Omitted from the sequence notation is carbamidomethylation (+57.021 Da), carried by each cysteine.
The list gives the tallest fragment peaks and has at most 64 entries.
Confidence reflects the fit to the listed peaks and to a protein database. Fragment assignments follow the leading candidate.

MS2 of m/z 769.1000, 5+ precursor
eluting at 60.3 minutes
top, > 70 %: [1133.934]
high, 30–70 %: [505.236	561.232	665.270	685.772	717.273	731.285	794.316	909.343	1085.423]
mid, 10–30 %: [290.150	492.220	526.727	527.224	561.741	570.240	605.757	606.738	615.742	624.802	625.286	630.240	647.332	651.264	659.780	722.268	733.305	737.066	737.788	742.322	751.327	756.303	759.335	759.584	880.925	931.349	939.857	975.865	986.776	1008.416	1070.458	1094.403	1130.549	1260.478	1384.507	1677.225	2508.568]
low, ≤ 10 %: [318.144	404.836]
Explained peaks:
  505.236 y(4)+
  665.270 y(5)+
  794.316 y(6)+
  909.343 y(7)+
  1008.416 y(8)+
  1384.507 y(11)+
  939.857 y(16)++
  1085.423 y(19)++
  1133.934 y(20)++
  756.303 y(20)+++
  492.220 b(9)++
  1070.458 b(10)+
  615.742 b(11)++
  651.264 b(12)++
  731.285 b(13)++
  931.349 y(16)-NH3++
  526.727 b(10)-H2O++
  606.738 b(11)-H2O++
  722.268 b(13)-H2O++
  561.232 internal-PGYAGD
  527.224 b(10)-H2O++ 13C
Ranked matches: {"CVHHGGSTFSCACLPGYAGDGHQCTDVDECSENR picked at isotope +1": "strong"}
Chemical formula: C152H226N50O58S5; Monoisotopic mass: 3839.4876 Da; Intensity explained: 56%; Bond coverage: 14 of 33; From protein: Nidogen-2 (NID2, Q14112); Location: 867-900; Species: Homo sapiens; Observed mass: 3840.464 Da (M+1 peak)

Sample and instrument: Species: Homo sapiens. Sample conditions: material: saphenous vein tissue; clinical group: normal saphenous vein; extract: 4 M guanidine hydrochloride extract. Digestion: trypsin. Fragmentation | HCD.